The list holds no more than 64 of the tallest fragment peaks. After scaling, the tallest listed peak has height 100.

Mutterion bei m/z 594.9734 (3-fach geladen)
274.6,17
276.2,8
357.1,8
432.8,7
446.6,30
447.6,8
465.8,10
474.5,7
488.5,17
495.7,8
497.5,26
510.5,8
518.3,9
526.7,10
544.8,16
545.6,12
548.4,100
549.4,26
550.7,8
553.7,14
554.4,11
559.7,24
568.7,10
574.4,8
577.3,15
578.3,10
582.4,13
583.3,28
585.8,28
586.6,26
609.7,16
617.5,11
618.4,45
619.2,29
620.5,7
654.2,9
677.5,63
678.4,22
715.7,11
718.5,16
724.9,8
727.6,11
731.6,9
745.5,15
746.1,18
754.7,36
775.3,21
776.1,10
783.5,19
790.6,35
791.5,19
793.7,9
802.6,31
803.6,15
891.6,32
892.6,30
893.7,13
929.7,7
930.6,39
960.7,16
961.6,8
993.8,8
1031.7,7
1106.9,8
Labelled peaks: [(276.2, "b2"), (446.6, "y7²⁺"), (488.5, "b8-H2O²⁺"), (497.5, "b8²⁺"), (548.4, "y4"), (549.4, "y4 13C"), (609.7, "b10-H2O²⁺"), (618.4, "b10²⁺"), (677.5, "y5"), (678.4, "y5 13C"), (731.6, "b12-H2O²⁺"), (754.7, "y12²⁺"), (790.6, "y6"), (791.5, "y6 13C"), (793.7, "b6"), (891.6, "y7"), (1106.9, "b9")]
Peptide call: FKPYEQVTLEPFER
Match probability: 0.99
Mass error: -0.3 ppm
Share of listed intensity explained: 43%
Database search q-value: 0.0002
Source protein: rRNA 2'-O-methyltransferase fibrillarin (SELMODRAFT_171051, D8RFP8)
Location: 262-275
Species: Selaginella moellendorffii
Neutral mass: 1781.898 Da

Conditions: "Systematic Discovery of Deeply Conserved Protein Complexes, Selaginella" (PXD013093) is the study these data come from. In terms of species, the sample is from Selaginella moellendorffii. Protease: trypsin. The experiment used Orbitrap Fusion Lumos as its mass spectrometer. The fragment scans are low resolution (about ±0.5 m/z).